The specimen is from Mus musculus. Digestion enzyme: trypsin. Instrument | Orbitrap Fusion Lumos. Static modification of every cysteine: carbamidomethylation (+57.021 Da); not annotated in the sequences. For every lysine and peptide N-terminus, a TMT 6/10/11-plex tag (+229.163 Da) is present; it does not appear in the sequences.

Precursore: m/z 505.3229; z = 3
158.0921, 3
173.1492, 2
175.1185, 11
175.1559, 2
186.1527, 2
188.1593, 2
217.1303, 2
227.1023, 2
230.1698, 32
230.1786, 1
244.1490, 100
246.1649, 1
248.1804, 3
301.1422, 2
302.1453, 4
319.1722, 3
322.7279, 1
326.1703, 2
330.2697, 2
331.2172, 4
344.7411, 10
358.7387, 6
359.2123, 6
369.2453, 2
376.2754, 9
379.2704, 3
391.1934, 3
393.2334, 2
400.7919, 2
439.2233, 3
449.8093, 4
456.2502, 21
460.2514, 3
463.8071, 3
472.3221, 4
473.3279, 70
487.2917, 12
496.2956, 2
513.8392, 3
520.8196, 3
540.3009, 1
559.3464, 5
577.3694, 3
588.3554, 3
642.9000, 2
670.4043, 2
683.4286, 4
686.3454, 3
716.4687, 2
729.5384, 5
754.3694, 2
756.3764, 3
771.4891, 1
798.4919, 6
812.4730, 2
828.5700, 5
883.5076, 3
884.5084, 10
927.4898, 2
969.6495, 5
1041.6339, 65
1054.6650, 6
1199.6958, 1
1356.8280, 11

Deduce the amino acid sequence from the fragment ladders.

A precursor at m/z 505.3229 with charge 3+ means a neutral mass of 1512.947 Da.

y ions read from the C-terminal end; the starting point is water plus a proton (19.018):
y1 376.2754: +357.2576 = K(+229.16)
y2 473.3279: +97.0525 = P
y3 588.3554: +115.0275 = D
y5 798.4919: +210.1365 = a gap that may be L/I + P (this step gives no order)
From the last y ion up to MH+: 715.46 = a gap that may be E + K(+229.16), after taking off the terminal +229.16 (this step gives no order)

b series (read from the N-terminus; start 1.007, a proton):
b1 359.2123: +358.2050 = E with the terminal +229.16
b2 716.4687: +357.2564 = K(+229.16)
b? 1041.6339: +325.1652 = unidentified residues
Gap between the last b ion and the whole peptide (MH+, less water): 454.31 = a gap that may be K(+229.16) + P (this step gives no order)

These singly charged ions give only part of the sequence: EK[210.1365 Da]DPK.

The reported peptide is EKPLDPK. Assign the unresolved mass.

Gap 210.1365 -> PL (210.137)
Calculated mass 1512.948 Da; observed 1512.947 Da.

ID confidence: 0.95
Annotated peaks: {"whole tag": 230.1698, "PLD internal": 326.1703, "a_1": 331.2172, "b_2(2+)": 358.7387, "b_1": 359.2123, "y_1": 376.2754, "b_4(2+)": 463.8071, "y_2": 473.3279, "y_3": 588.3554, "y_4-H2O": 683.4286, "b_2": 716.4687, "y_5": 798.4919, "b_5": 1041.6339}